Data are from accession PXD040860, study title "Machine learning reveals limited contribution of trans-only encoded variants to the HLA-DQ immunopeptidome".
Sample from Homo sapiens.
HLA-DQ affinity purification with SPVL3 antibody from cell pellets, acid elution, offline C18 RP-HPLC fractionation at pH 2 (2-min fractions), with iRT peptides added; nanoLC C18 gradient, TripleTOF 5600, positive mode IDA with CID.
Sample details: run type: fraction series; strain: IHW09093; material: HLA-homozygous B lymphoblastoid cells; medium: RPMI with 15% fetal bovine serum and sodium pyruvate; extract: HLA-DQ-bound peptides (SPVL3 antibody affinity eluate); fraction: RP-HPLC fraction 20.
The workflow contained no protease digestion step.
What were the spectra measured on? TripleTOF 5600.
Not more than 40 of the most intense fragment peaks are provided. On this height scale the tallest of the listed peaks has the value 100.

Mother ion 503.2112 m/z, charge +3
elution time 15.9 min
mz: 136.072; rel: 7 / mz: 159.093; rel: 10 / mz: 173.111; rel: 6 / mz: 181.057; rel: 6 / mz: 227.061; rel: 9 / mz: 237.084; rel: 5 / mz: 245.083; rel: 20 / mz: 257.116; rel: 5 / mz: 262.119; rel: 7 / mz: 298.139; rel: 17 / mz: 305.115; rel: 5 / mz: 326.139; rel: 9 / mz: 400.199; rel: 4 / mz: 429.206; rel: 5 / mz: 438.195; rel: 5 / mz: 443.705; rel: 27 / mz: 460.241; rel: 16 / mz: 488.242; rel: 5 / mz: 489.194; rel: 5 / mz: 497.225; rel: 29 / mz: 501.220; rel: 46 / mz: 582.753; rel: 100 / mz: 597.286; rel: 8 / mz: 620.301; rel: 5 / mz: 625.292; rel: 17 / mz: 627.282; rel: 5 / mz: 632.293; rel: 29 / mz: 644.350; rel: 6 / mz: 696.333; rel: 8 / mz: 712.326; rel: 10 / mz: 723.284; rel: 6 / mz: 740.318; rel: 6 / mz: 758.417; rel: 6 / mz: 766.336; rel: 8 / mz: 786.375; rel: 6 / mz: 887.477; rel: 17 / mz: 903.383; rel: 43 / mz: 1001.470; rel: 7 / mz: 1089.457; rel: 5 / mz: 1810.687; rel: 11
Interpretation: EDVYDCRVEHWG
Match confidence: high, 99%
Runners-up: nothing close
Mods: none | Chemical formula: C65H90N18O22S | Monoisotopic mass: 1506.6198 Da | Error: -5.3 ppm | Bonds covered: 6 of 11 | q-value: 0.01 | Organism: Homo sapiens | Measured neutral mass: 1506.612 Da
Matched peaks:
582.75 y9(2+)
501.22 y8(2+)
497.23 p-18(3+)
632.29 y10(2+)
443.71 y7(2+)
245.08 b2
159.09 imm W
227.06 b2-18
326.14 b3-18
262.12 y2
489.19 b4-18
627.28 y5